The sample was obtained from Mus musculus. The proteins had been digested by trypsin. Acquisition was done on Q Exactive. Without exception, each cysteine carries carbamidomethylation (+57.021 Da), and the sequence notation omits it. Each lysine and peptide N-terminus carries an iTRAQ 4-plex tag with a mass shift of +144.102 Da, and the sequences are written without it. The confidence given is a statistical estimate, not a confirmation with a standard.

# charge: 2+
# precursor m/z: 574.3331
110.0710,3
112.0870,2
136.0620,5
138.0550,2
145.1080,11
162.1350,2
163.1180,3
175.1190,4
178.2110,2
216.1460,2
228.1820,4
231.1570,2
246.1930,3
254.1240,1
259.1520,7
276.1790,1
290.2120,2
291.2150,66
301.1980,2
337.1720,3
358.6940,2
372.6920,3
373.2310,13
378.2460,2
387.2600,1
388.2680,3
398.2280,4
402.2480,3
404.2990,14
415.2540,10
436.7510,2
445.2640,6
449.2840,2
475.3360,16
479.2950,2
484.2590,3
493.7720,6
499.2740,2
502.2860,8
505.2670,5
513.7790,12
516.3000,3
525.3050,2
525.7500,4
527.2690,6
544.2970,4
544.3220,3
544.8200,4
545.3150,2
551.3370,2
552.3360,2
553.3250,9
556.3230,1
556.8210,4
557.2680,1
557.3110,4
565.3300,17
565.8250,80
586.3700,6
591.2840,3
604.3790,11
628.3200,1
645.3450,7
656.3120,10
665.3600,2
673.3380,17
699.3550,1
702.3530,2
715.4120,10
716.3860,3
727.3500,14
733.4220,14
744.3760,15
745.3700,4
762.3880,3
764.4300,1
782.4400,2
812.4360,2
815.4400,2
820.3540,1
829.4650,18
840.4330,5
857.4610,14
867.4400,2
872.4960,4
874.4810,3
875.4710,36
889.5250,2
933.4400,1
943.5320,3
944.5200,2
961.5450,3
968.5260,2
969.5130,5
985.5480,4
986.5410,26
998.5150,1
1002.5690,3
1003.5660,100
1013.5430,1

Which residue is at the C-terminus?
The residue is lysine (K).

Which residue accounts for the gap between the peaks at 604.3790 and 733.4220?
The step is 129.0430; glutamate (E) has residue mass 129.0426 and matches it.

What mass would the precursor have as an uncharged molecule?
The value is 1146.652 Da, the product of (m/z − 1.00728) and 2.

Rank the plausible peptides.
NREEAIK, probability 0.90

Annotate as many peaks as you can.
112.0870 [Imm-R-NH3], 145.1080 [intact tag], 231.1570 [a1], 259.1520 [b1], 291.2150 [y1], 337.1720 [b4 2+], 372.6920 [b5 2+], 387.2600 [a2], 398.2280 [b2-NH3], 404.2990 [y2], 415.2540 [b2], 436.7510 [y6-NH3 2+], 445.2640 [y6 2+], 475.3360 [y3], 516.3000 [a3], 527.2690 [b3-NH3], 544.2970 [b3], 565.3300 [precursor-H2O 2+], 565.8250 [precursor-NH3 2+], 586.3700 [y4-H2O], 604.3790 [y4], 645.3450 [a4], 656.3120 [b4-NH3], 673.3380 [b4], 715.4120 [y5-H2O], 716.3860 [a5], 727.3500 [b5-NH3], 733.4220 [y5], 744.3760 [b5], 829.4650 [a6], 840.4330 [b6-NH3], 857.4610 [b6], 872.4960 [y6-NH3], 889.5250 [y6]